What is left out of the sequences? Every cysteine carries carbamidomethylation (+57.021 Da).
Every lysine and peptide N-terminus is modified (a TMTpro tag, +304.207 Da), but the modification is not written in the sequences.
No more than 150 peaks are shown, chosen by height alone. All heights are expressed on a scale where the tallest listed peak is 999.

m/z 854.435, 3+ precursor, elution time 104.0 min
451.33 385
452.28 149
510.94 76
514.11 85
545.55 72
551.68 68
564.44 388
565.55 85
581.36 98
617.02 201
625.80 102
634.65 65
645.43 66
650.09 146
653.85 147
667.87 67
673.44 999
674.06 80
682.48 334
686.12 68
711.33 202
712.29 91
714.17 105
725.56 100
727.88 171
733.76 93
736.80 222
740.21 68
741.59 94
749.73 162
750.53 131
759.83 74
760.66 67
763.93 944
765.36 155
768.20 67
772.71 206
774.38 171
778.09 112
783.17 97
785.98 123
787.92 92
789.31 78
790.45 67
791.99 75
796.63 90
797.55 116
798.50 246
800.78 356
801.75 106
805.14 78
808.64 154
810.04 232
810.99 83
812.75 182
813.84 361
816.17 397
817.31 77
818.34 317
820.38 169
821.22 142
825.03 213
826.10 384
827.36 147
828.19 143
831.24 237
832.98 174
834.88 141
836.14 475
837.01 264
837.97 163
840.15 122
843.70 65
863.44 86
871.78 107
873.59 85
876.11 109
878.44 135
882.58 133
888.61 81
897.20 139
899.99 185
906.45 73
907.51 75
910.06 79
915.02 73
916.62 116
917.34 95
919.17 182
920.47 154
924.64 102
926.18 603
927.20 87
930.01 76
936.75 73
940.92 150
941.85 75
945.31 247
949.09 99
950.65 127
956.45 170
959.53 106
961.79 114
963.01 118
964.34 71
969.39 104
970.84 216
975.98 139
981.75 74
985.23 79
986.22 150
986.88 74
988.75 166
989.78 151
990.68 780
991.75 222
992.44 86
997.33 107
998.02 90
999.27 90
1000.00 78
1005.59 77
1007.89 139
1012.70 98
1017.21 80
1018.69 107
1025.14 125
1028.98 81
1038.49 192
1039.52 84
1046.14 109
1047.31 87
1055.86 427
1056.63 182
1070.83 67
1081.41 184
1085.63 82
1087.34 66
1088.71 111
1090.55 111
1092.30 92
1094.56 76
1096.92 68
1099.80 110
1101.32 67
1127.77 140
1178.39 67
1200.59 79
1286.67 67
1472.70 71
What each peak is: 451.33 = y1, 564.44 = y2, 565.55 = y2 13C, 711.33 = y3, 712.29 = y3 13C, 736.80 = b9(2+), 798.50 = y4, 818.34 = y10(2+) or b10(2+), 882.58 = b11(2+), 990.68 = b13-H2O(2+), 1055.86 = b14(2+) or y14(2+), 1286.67 = b8, 1472.70 = b9
Suggested sequence: FSEEELCSWYQSFLK
Certainty: strong
Mods: only the fixed ones | Chemical formula: C106[13C]14H175N21[15N]4O34S | Monoisotopic mass: 2560.2805 Da | Intensity explained: 15% | Source protein: Recoverin (RCVRN, P35243) | Protein's organism: Homo sapiens | Neutral mass: 2560.283 Da | Order not shown by the fragments: F1-S8, Y10-Q11

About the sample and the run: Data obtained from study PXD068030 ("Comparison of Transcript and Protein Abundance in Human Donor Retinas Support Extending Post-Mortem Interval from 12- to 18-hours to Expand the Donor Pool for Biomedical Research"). The sample was obtained from Homo sapiens. Protease: trypsin. Instrument: Orbitrap Eclipse, CID. Fragment masses are of low resolution, good to about 0.5 m/z.